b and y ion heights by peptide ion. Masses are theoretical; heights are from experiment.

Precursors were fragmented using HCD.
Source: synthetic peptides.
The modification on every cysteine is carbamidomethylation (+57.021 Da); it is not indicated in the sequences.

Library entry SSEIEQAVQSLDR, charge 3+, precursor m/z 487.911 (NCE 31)
175.071 <13> b2
175.119 <100> y1
245.635 <1> y4++
290.146 <15> y2
304.114 <11> b3
309.664 <2> y5++
359.198 <10> y6++
403.230 <17> y3
417.198 <11> b4
490.262 <43> y4
523.267 <1> y9++
546.241 <8> b5
618.321 <75> y5
674.299 <9> b6
717.389 <28> y6
745.336 <15> b7
788.426 <12> y7
844.405 <4> b8
916.485 <3> y8
1045.527 <1> y9

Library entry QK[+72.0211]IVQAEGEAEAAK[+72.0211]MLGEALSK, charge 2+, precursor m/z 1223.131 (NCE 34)
147.113 <7> y1
234.145 <25> y2
329.182 <100> b2
347.229 <14> y3
418.266 <23> y4
442.266 <54> b3
541.334 <15> b4
547.309 <11> y5
604.330 <48> y6
669.393 <9> b5
717.414 <34> y7
848.455 <29> y8
1048.571 <23> y9
1055.537 <5> b9
1119.608 <19> y10
1190.645 <19> y11
1319.688 <12> y12
1390.725 <21> y13
1397.691 <7> b13
1576.789 <30> y15
1705.831 <10> y16
1776.868 <18> y17

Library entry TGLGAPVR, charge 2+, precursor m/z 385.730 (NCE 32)
159.076 <32> b2
175.119 <57> y1
221.642 <1> y4++
272.160 <7> b3
274.187 <1> y2
306.695 <6> y6++
329.182 <4> b4
371.240 <24> y3
400.219 <3> b5
442.277 <10> y4
499.299 <100> y5
612.383 <28> y6
669.404 <20> y7

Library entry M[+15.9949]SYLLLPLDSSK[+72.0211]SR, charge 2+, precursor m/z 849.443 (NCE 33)
175.119 <25> y1
235.075 <15> b2
262.151 <3> y2
398.138 <27> b3
511.222 <10> b4
549.299 <3> y4
624.306 <4> b5
636.331 <15> y5
751.358 <4> y6
864.442 <3> y7
947.527 <3> b8
961.495 <100> y8
1074.579 <30> y9
1187.663 <22> y10
1300.747 <9> y11

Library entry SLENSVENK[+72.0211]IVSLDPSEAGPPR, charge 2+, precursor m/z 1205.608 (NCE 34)
175.119 <4> y1
201.123 <5> b2
330.166 <4> b3
369.224 <6> y3
426.246 <11> y4
444.209 <6> b4
497.283 <13> y5
531.241 <5> b5
630.309 <3> b6
810.410 <100> y8
873.395 <3> b8
925.437 <18> y9
1038.521 <6> y10
1073.511 <12> b9
1125.553 <36> y11
1224.622 <36> y12
1337.706 <23> y13
1537.822 <6> y14
1651.865 <6> y15
1780.908 <6> y16

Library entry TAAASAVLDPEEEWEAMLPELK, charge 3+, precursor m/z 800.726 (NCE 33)
147.113 <9> y1
173.092 <16> b2
244.129 <22> b3
260.197 <27> y2
315.166 <8> b4
389.239 <2> y3
402.198 <6> b5
473.235 <15> b6
486.292 <100> y4
572.304 <15> b7
599.376 <22> y5
685.388 <6> b8
730.417 <16> y6
800.415 <12> b9
800.882 <2> y13++
801.454 <39> y7
930.496 <21> y8
1026.510 <2> b11
1116.576 <10> y9
1245.618 <5> y10
1284.595 <7> b13
1374.661 <2> y11
1503.704 <1> y12
1600.756 <4> y13
1715.783 <1> y14

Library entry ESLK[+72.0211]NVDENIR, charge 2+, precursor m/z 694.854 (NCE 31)
175.119 <38> y1
217.082 <16> b2
288.203 <7> y2
330.166 <21> b3
402.246 <12> y3
530.275 <18> y8++
530.282 <18> b4
531.289 <30> y4
551.257 <1> b9++
586.817 <3> y9++
644.325 <5> b5
646.315 <72> y5
745.384 <44> y6
858.420 <2> b7
859.427 <100> y7
1059.543 <33> y8
1172.627 <4> y9